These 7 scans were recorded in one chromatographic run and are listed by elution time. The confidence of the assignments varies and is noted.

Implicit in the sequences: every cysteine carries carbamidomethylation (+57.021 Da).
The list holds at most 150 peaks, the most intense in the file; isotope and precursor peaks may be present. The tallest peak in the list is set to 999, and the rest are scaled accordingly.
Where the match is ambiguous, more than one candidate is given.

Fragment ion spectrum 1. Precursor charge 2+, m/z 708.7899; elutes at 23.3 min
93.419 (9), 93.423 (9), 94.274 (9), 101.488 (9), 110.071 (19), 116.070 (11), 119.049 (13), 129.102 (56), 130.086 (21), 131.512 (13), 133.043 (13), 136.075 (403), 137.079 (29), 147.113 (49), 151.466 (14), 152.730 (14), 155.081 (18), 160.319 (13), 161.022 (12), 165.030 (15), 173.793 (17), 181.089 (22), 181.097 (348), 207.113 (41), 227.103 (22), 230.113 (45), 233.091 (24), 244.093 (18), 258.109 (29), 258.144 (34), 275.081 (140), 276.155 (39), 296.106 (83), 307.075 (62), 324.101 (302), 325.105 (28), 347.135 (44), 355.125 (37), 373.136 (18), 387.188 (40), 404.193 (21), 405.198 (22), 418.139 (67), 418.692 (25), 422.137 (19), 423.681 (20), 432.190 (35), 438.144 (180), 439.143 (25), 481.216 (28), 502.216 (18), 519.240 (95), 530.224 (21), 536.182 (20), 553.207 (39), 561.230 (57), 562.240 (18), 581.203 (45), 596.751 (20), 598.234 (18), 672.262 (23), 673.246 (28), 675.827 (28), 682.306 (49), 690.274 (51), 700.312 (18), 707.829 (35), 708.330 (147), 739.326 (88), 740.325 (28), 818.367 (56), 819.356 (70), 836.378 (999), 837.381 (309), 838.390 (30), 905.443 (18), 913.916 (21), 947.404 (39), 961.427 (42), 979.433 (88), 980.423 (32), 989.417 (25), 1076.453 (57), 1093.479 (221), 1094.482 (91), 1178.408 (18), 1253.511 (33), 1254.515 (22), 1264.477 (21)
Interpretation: YCNE(me)PGYNEEK (fairly confident, 90%)
Theoretical neutral mass: 1415.5663 Da; Residues the ladder does not order: none
Ion assignments: 129.102 y1-H2O, 130.086 y1-NH3, 133.043 imm(C(cam)), 136.075 imm(Y), 137.079 imm(Y) 13C, 147.113 y1, 155.081 internal-PG, 230.113 internal-NE(me)-CO, 244.093 internal-NE, 258.109 internal-NE(me), 258.144 y2-H2O, 275.081 internal-CN, 276.155 y2, 296.106 a2, 324.101 b2, 325.105 b2 13C, 355.125 internal-NEE-H2O, 373.136 internal-NEE, 387.188 y3-H2O, 405.198 y3, 418.139 internal-CNE(me), 418.692 y7²⁺, 432.190 internal-PGYN, 438.144 b3, 439.143 b3 13C, 481.216 y8-H2O²⁺, 502.216 y4-NH3, 519.240 y4, 553.207 a4, 561.230 internal-PGYNE, 581.203 b4, 682.306 y5, 690.274 internal-PGYNEE, 739.326 y6, 740.325 y6 13C, 818.367 y7-H2O, 819.356 y7-NH3, 836.378 y7, 837.381 y7 13C, 838.390 y7 13C2, 961.427 y8-H2O, 979.433 y8, 1076.453 y9-NH3, 1093.479 y9, 1094.482 y9 13C, 1253.511 y10, 1254.515 y10 13C

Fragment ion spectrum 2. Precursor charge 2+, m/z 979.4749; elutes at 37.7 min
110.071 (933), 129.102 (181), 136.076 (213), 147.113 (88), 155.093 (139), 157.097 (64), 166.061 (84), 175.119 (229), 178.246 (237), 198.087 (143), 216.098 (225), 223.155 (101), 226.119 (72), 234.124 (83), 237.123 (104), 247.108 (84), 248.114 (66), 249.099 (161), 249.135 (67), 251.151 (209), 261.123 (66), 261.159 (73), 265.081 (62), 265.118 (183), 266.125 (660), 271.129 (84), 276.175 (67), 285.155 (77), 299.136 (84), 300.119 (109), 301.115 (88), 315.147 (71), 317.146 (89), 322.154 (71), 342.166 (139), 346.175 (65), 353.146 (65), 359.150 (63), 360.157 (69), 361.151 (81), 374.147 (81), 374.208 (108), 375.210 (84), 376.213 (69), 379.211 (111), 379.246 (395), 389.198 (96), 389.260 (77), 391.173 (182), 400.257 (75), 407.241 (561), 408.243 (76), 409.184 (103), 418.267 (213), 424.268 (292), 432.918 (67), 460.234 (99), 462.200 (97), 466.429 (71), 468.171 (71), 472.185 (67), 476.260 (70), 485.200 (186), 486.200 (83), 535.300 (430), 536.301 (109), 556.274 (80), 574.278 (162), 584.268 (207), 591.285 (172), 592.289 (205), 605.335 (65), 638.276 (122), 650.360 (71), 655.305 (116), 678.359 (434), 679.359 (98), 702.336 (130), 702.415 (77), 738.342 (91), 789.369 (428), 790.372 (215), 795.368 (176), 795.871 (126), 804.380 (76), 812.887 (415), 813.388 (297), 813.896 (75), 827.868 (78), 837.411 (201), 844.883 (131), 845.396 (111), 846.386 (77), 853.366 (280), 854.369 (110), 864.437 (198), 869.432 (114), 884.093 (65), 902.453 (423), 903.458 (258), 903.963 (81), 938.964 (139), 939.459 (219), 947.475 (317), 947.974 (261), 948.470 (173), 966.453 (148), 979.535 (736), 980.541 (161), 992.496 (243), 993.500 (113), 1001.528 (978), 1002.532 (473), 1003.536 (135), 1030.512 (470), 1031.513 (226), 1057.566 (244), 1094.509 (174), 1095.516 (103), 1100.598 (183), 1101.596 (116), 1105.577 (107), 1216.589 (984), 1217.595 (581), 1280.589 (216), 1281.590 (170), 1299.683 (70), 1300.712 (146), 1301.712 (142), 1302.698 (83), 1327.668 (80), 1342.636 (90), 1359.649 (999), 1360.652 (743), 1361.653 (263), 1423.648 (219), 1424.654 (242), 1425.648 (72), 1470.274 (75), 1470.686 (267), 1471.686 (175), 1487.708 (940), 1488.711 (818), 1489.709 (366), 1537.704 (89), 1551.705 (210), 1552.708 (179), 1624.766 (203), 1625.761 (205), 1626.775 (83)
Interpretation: GVIHQE(me)WQLSQNAMM(ox)R (leaning, 80%) / GVIHQE(me)WQLSQNAM(ox)MR (doubtful, 10%)
These differ only in where the modification sits.
Ion assignments (top candidate): 110.071 imm(H), 129.102 a2, 157.097 b2, 175.119 y1, 322.154 y2, 379.211 internal-IHQ, 379.246 a4, 389.198 y3-CH4SO, 391.173 internal-HQE(me)-H2O, 407.241 b4, 408.243 b4 13C, 409.184 internal-HQE(me), 460.234 y4-CH4SO, 535.300 b5, 536.301 b5 13C, 574.278 y5-CH4SO, 638.276 y5, 650.360 a6, 678.359 b6, 679.359 b6 13C, 702.336 y6-CH4SO, 789.369 y7-CH4SO, 790.372 y7-CH4SO 13C, 812.887 y13-CH4SO²⁺, 813.388 y13-CH4SO²⁺ 13C, 813.896 y13-CH4SO²⁺ 13C2, 844.883 y13²⁺, 853.366 y7, 854.369 y7 13C, 864.437 b7, 902.453 y8-CH4SO, 903.458 y8-CH4SO 13C, 947.475 parent-CH4SO²⁺, 947.974 parent-CH4SO²⁺ 13C, 948.470 parent-CH4SO²⁺ 13C2, 966.453 y8, 992.496 b8, 993.500 b8 13C, 1030.512 y9-CH4SO, 1031.513 y9-CH4SO 13C, 1094.509 y9, 1095.516 y9 13C, 1105.577 b9, 1216.589 y10-CH4SO, 1217.595 y10-CH4SO 13C, 1280.589 y10, 1281.590 y10 13C, 1359.649 y11-CH4SO, 1360.652 y11-CH4SO 13C, 1361.653 y11-CH4SO 13C2, 1423.648 y11, 1424.654 y11 13C, 1425.648 y11 13C2, 1487.708 y12-CH4SO, 1488.711 y12-CH4SO 13C, 1489.709 y12-CH4SO 13C2, 1551.705 y12, 1552.708 y12 13C, 1624.766 y13-CH4SO, 1625.761 y13-CH4SO 13C, 1626.775 y13-CH4SO 13C2

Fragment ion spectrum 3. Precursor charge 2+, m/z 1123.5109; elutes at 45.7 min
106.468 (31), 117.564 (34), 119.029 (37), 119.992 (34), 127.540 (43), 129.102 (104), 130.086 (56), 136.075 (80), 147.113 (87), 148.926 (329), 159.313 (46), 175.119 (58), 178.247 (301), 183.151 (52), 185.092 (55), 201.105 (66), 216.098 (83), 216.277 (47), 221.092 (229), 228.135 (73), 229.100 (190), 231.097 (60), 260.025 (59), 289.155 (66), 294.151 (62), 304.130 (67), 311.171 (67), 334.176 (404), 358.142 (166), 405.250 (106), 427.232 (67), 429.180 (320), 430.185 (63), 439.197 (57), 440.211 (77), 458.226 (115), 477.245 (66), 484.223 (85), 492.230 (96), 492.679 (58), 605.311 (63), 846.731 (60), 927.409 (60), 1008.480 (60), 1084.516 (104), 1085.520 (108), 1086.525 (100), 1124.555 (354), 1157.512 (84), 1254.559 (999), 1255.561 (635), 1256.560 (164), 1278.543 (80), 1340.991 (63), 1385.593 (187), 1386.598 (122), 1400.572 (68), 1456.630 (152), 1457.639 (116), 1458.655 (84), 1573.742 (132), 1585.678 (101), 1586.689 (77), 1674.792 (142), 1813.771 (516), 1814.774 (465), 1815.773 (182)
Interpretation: YGLVPMEAMPE(me)SYSAENTSR (leaning, 80%) / YGLVPMEAMPESYSAE(me)NTSR (doubtful, 5%)
These differ only in where the modification sits.
Ion assignments (top candidate): 136.075 imm(Y), 175.119 y1, 201.105 internal-PM-CO, 216.098 internal-NT, 221.092 b2, 229.100 internal-PM, 231.097 internal-E(me)S, 334.176 b3, 358.142 internal-PME, 429.180 internal-PMEA, 430.185 internal-PMEA 13C, 477.245 y4, 927.409 y8, 1157.512 y10, 1254.559 y11, 1255.561 y11 13C, 1256.560 y11 13C2, 1385.593 y12, 1386.598 y12 13C, 1456.630 y13, 1457.639 y13 13C, 1585.678 y14, 1586.689 y14 13C, 1813.771 y16, 1814.774 y16 13C, 1815.773 y16 13C2

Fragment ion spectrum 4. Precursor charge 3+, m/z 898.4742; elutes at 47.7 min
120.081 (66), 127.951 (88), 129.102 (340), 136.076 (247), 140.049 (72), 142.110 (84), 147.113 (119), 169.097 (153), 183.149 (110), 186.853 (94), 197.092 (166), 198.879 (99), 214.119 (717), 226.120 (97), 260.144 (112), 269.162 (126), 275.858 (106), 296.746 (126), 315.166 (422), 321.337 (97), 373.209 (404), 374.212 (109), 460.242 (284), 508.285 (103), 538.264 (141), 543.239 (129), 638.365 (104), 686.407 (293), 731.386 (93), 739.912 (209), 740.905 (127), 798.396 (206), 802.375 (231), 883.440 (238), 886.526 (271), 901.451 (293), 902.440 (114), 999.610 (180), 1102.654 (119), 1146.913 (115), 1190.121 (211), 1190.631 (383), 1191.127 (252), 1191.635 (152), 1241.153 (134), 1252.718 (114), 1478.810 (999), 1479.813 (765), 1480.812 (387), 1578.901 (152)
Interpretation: VNTPGSVSDMKVPEN(-nh3)GVLTVLISPEK (tentative, 40%)
Ion assignments: 129.102 y1-H2O, 147.113 y1, 197.092 b2-NH3, 214.119 b2, 260.144 internal-MK, 315.166 b3, 373.209 y3, 374.212 y3 13C, 460.242 y4, 538.264 b6-H2O, 543.239 internal-PGSVSD, 686.407 y6, 739.912 y14²⁺, 886.526 y8, 999.610 y9, 1190.121 y23²⁺, 1190.631 y23²⁺ 13C, 1191.127 y23²⁺ 13C2, 1191.635 y23²⁺ 13C3, 1252.718 y12, 1478.810 y14, 1479.813 y14 13C, 1480.812 y14 13C2

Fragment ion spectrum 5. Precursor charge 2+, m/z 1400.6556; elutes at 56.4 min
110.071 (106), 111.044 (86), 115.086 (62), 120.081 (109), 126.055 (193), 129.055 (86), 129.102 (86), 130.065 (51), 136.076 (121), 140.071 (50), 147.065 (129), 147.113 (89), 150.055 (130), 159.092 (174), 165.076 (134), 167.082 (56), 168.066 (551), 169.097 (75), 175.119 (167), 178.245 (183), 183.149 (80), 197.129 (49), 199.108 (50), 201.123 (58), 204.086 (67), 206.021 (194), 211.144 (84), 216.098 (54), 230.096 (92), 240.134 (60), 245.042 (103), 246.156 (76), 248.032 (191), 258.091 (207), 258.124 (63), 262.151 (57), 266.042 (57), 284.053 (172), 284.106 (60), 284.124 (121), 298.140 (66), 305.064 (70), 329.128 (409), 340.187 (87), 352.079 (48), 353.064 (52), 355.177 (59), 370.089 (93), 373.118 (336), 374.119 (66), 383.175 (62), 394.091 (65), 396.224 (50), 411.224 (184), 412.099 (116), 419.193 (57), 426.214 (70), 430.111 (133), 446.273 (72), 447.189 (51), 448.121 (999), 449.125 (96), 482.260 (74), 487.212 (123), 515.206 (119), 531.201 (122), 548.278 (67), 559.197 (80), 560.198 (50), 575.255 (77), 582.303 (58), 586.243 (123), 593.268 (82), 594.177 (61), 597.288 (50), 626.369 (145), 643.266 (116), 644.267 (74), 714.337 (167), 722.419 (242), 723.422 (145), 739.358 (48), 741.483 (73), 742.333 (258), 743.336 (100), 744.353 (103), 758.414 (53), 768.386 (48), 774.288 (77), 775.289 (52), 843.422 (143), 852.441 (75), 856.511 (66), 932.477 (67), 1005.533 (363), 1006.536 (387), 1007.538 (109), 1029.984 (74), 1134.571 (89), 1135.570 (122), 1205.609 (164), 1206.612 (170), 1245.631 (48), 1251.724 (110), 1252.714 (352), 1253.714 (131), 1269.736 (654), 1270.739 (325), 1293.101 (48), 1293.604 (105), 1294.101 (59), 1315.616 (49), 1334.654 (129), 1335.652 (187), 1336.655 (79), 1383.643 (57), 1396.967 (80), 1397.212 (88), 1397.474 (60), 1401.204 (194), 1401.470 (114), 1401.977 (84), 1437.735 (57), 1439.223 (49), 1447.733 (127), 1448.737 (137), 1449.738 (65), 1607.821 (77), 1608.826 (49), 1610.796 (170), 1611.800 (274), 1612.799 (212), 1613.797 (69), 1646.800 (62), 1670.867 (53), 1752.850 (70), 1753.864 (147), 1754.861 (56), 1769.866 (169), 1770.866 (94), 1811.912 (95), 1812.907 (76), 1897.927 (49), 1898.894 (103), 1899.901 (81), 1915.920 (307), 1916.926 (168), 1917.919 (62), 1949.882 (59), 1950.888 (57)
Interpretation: CPAWAGVPEAN(deam)NTWTTTVVFDTSFK (tentative, 60%) / CPAWAGVPEANNTWTTTVVFDTSFK with an M+1 precursor (doubtful, 20%)
Deamidation and a 13C precursor both add about 1 Da.
Ion assignments (top candidate): 120.081 imm(F), 129.102 y1-H2O, 147.113 y1, 159.092 imm(W), 230.096 a2, 258.091 b2, 329.128 b3, 482.260 y4, 487.212 a4, 515.206 b4, 586.243 b5, 597.288 y5, 643.266 b6, 644.267 b6 13C, 714.337 a7, 742.333 b7, 743.336 b7 13C, 744.353 y6, 843.422 y7, 1029.984 y18²⁺, 1245.631 y11, 1646.800 y14

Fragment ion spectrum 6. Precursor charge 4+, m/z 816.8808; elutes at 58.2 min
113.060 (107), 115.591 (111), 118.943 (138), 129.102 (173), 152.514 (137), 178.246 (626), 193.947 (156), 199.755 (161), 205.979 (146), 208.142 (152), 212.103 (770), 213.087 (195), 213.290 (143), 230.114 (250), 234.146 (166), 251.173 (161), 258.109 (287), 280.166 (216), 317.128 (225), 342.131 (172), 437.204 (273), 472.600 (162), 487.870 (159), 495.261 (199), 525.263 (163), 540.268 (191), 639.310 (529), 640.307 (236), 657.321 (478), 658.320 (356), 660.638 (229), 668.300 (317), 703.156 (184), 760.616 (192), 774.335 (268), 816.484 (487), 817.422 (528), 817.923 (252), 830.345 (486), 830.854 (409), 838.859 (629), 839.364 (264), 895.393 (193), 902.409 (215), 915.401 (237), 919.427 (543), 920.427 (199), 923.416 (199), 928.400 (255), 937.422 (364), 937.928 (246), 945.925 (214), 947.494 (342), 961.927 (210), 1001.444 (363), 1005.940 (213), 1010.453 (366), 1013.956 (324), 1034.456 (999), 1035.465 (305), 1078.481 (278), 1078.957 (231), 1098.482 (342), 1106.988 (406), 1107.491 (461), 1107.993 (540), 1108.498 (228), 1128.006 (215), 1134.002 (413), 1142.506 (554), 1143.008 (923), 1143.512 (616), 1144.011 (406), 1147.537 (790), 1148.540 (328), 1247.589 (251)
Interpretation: QETIANPNIAGESSPELTQVIDNFYNFSK with a potassium ion in place of a proton (+37.956 Da); the site is not settled (tentative, 40%)
Ion assignments: 129.102 y1-H2O, 230.114 a2, 234.146 y2, 258.109 b2, 342.131 b3-NH3, 495.261 y4, 525.263 b5-H2O, 639.310 b6-H2O, 640.307 b6-H2O 13C, 657.321 b6, 658.320 b6 13C, 902.409 y7-NH3, 919.427 y7, 920.427 y7 13C, 961.927 y16-NH3²⁺, 1013.956 y17²⁺, 1034.456 y8, 1035.465 y8 13C, 1078.481 y18²⁺, 1098.482 y19-NH3²⁺, 1106.988 y19²⁺, 1107.491 y19²⁺ 13C, 1107.993 y19²⁺ 13C2, 1108.498 y19²⁺ 13C3, 1134.002 y20-NH3²⁺, 1142.506 y20²⁺, 1143.008 y20²⁺ 13C, 1143.512 y20²⁺ 13C2, 1144.011 y20²⁺ 13C3, 1147.537 y9, 1148.540 y9 13C

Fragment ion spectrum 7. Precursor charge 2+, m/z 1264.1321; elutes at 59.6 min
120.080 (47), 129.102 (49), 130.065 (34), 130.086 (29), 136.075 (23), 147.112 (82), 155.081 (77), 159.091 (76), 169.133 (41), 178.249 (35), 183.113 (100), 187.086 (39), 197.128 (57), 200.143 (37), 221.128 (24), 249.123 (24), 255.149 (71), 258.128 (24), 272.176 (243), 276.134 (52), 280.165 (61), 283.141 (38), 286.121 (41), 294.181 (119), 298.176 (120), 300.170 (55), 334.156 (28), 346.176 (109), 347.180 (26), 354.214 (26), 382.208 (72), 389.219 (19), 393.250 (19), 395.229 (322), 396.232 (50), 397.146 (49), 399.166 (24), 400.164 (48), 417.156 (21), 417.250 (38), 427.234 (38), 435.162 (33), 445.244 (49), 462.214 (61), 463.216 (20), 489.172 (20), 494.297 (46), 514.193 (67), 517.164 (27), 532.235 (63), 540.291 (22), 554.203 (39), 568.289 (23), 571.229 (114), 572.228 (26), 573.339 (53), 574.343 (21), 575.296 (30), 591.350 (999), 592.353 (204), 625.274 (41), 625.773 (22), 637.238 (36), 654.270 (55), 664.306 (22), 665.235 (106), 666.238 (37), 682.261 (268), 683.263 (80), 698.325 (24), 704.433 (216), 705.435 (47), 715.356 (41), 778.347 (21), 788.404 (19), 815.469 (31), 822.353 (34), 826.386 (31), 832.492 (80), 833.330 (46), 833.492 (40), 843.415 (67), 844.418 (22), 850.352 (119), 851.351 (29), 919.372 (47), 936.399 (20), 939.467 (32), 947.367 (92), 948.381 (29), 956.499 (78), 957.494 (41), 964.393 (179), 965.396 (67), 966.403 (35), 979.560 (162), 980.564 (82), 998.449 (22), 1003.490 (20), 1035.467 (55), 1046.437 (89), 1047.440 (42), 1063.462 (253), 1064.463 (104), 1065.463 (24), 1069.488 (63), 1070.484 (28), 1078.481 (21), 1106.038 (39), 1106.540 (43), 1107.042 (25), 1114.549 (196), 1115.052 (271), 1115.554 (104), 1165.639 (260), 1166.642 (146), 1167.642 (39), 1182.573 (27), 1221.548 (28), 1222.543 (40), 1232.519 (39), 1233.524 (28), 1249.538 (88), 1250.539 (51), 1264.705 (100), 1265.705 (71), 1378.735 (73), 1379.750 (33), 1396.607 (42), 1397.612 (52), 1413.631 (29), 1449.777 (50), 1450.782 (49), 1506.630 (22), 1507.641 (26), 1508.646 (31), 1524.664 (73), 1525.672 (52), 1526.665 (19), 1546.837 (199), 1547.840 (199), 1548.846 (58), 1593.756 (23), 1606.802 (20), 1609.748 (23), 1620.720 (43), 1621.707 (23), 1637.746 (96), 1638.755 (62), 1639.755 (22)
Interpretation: WIPGMNN(-nh3)GQPANVWFQLPVTFK (doubtful, 30%) / WIPGMN(-nh3)NGQPANVWFQLPVTFK (doubtful, 30%) / WIPGMNNGQ(-nh3)PANVWFQLPVTFK (doubtful, 5%)
These differ only in where the modification sits.
Ion assignments (top candidate): 120.080 imm(F), 129.102 y1-H2O, 130.086 y1-NH3, 147.112 y1, 155.081 internal-PG, 159.091 imm(W), 169.133 internal-PV-CO, 197.128 internal-PV, 221.128 internal-TF-CO, 249.123 internal-TF, 272.176 a2, 276.134 internal-FQ, 280.165 internal-PVT-H2O, 283.141 internal-GQP, 286.121 internal-PGM, 294.181 y2, 298.176 internal-PVT, 300.170 b2, 334.156 internal-WF, 382.208 internal-PANV, 389.219 internal-FQL, 395.229 y3, 396.232 y3 13C, 397.146 internal-NN(-nh3)GQ, 400.164 internal-PGMN, 445.244 internal-PVTF, 462.214 internal-WFQ, 463.216 internal-WFQ 13C, 494.297 y4, 554.203 internal-PGMNN(-nh3)G, 568.289 internal-PANVW, 573.339 y5-H2O, 574.343 y5-H2O 13C, 575.296 internal-WFQL, 591.350 y5, 592.353 y5 13C, 704.433 y6, 705.435 y6 13C, 715.356 internal-PANVWF, 815.469 y7-NH3, 832.492 y7, 833.492 y7 13C, 964.393 b9-NH3, 965.396 b9-NH3 13C, 966.403 b9-NH3 13C2, 979.560 y8, 980.564 y8 13C, 1078.481 b10, 1106.038 y20-NH3²⁺, 1106.540 y20-NH3²⁺ 13C, 1107.042 y20-NH3²⁺ 13C2, 1114.549 y20²⁺, 1115.052 y20²⁺ 13C, 1115.554 y20²⁺ 13C2, 1165.639 y9, 1166.642 y9 13C, 1167.642 y9 13C2, 1449.777 y12, 1450.782 y12 13C, 1546.837 y13, 1547.840 y13 13C, 1548.846 y13 13C2

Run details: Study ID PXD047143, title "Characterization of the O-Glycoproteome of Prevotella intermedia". Species: Prevotella intermedia ATCC 25611 = DSM 20706. Prevotella intermedia was fractionated into membrane, soluble, detergent-extracted inner membrane and outer membrane vesicle samples to characterise its O-glycoproteome. Some membrane and vesicle samples were partially deglycosylated with trifluoromethanesulfonic acid. Proteins were separated by SDS-PAGE into 12 gel segments, digested and analysed by LC-MS/MS. Sample conditions: strain: ATCC 25611. Protease for the digest: trypsin. MS instrument: Orbitrap Fusion Lumos.